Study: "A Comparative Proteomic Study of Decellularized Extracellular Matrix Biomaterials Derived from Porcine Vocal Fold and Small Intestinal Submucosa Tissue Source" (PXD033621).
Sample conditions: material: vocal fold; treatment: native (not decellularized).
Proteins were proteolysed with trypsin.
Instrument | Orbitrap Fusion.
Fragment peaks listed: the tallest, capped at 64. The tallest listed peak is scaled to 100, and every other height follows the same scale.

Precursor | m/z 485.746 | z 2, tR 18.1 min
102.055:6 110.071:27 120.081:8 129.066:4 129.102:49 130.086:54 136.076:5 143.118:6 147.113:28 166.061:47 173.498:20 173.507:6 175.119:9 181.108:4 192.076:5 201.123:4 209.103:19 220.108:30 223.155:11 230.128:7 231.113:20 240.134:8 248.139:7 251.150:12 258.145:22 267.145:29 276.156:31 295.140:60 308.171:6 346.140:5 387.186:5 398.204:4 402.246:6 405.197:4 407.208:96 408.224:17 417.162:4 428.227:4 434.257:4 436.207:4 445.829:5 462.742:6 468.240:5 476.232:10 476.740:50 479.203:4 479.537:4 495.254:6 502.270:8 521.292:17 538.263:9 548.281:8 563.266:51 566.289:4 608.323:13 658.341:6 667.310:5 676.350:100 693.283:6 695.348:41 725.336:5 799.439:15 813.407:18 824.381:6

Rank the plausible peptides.
QFSSSSSIK
Estimated confidence: 99%

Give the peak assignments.
147.113 = y1 +K, 434.257 = y4 +SSI, 521.292 = y5 +S, 608.323 = y6 +S, 695.348 = y7 +S, 824.381 = b8, 129.102 = y1-H2O, 130.086 = y1-NH3, 346.140 = b3-NH3, 693.283 = b7-H2O, 248.139 = a2, 476.740 = parent-H2O++, 120.081 = imm F

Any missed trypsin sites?
Missed sites: 0.

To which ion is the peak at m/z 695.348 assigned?
The signal at m/z 695.348 corresponds to y7, namely the last 7 residues (SSSSSIK), charge 1+.